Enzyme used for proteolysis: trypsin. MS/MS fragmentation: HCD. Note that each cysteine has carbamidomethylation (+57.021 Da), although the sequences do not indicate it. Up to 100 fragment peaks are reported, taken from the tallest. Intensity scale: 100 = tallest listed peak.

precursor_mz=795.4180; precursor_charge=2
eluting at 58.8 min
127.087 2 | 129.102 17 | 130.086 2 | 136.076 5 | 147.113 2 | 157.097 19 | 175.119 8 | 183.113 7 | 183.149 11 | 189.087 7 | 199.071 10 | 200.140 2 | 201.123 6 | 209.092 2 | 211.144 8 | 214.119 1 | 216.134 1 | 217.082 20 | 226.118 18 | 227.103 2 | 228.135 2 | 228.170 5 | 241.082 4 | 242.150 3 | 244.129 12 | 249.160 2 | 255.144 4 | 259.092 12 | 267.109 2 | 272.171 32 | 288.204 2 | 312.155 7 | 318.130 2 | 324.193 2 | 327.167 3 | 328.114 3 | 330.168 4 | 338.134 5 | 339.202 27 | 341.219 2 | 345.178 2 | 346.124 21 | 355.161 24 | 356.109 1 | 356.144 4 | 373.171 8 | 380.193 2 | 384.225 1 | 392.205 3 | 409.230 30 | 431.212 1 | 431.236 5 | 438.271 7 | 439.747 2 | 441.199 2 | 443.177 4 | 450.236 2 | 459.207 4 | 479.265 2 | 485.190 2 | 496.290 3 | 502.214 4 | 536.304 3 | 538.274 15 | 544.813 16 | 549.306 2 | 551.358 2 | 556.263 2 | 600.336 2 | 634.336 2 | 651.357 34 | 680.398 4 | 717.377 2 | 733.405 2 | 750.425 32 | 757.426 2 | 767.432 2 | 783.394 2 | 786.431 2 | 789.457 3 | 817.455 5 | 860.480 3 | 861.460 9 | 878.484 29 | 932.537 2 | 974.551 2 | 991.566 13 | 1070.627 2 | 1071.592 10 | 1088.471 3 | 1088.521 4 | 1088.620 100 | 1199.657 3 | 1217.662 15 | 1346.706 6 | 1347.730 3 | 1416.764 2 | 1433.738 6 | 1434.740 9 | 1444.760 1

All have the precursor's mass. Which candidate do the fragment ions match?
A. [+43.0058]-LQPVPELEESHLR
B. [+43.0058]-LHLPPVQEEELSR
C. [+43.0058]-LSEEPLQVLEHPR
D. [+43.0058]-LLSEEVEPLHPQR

C, peptide [+43.0058]-LSEEPLQVLEHPR.

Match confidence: 99%
Fragment annotation:
* 129.102 = a1
* 157.097 = b1
* 175.119 = y1
* 183.149 = int PL-CO
* 189.087 = int SE-CO
* 199.071 = int SE-H2O
* 200.140 = int QV-CO
* 209.092 = int EP-H2O
* 211.144 = int PL
* 216.134 = a2
* 217.082 = int SE
* 226.118 = b2-H2O
* 227.103 = int EP
* 228.135 = int QV
* 241.082 = int EE-H2O
* 242.150 = int LQ
* 244.129 = b2
* 255.144 = y2-NH3
* 259.092 = int EE
* 267.109 = int EH
* 272.171 = y2
* 328.114 = int SEE-H2O
* 338.134 = int EEP-H2O
* 339.202 = int PLQ
* 341.219 = int LQV
* 345.178 = a3
* 346.124 = int SEE
* 355.161 = b3-H2O
* 356.144 = int EEP
* 373.171 = b3
* 380.193 = int LEH
* 392.205 = y3-NH3
* 409.230 = y3
* 431.236 = y7-NH3²⁺
* 438.271 = int PLQV
* 439.747 = y7²⁺
* 443.177 = int SEEP
* 496.290 = y8²⁺
* 502.214 = b4
* 536.304 = y9-NH3²⁺
* 538.274 = y4
* 544.813 = y9²⁺
* 551.358 = int PLQVL
* 634.336 = y5-NH3
* 651.357 = y5
* 680.398 = int PLQVLE
* 717.377 = y12²⁺
* 733.405 = y6-NH3
* 750.425 = y6
* 860.480 = y7-H2O
* 861.460 = y7-NH3
* 878.484 = y7
* 991.566 = y8
* 1071.592 = y9-NH3
* 1088.620 = y9
* 1199.657 = y10-H2O
* 1217.662 = y10
* 1346.706 = y11
* 1433.738 = y12
* 1434.740 = y12 M+1